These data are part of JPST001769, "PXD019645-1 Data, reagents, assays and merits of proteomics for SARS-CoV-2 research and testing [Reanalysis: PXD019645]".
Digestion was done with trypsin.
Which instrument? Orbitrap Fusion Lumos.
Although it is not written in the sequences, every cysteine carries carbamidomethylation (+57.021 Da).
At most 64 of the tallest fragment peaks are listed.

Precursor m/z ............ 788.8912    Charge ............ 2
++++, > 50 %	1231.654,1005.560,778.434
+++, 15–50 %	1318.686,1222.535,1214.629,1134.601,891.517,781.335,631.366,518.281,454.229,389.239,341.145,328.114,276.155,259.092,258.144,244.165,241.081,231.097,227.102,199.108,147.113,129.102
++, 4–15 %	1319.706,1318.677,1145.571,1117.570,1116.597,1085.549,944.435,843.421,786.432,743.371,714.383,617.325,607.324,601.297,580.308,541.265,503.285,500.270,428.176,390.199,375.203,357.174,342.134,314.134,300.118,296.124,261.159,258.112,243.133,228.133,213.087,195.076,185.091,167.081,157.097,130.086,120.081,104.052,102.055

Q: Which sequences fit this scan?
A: EESPENLFLELEK, probability 99%

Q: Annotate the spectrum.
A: 147.113: y1, 276.155: y2, 389.239: y3, 518.281: y4, 631.366: y5, 778.434: y6, 891.517: y7, 1005.560: y8, 503.285: y8 2+, 1134.601: y9, 1231.654: y10, 1318.686: y11, 259.092: b2, 129.102: y1-H2O, 130.086: y1-NH3, 258.144: y2-H2O, 500.270: y4-H2O, 1116.597: y9-H2O, 1117.570: y9-NH3, 1214.629: y10-NH3, 607.324: y10-H2O 2+, 241.081: b2-H2O, 328.114: b3-H2O, 781.335: b7-H2O, 102.055: a1, 231.097: a2, 157.097: SP-CO internal, 167.081: SP-H2O internal, 185.091: SP internal, 199.108: PE-CO internal, 227.102: PE internal, 228.133: NL internal, 243.133: LE internal, 261.159: LF internal, 296.124: ESP-H2O internal, 314.134: ESP internal, 341.145: PEN internal, 357.174: ENL internal, 375.203: NLF internal, 390.199: FLE internal, 428.176: SPEN internal, 454.229: PENL internal, 601.297: PENLF internal, 714.383: PENLFL internal, 120.081: imm(F)